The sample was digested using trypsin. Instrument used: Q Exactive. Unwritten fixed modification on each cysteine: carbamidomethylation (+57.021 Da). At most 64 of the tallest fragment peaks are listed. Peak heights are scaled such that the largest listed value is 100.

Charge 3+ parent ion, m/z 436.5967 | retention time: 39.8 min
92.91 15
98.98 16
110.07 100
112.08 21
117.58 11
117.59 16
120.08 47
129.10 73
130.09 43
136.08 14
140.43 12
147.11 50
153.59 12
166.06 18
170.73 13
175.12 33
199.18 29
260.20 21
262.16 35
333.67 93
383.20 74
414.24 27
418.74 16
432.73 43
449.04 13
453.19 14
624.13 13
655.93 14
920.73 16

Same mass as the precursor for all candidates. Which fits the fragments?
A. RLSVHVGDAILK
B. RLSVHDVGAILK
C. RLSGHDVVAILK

Option: C; peptide: RLSGHDVVAILK.

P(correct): 99%
Annotation:
ion	m/z
y1+	147.11
y2+	260.20
b4+	414.24
b6++	333.67
b7++	383.20
b8++	432.73
y1-H2O+	129.10
y1-NH3+	130.09
immonium H	110.07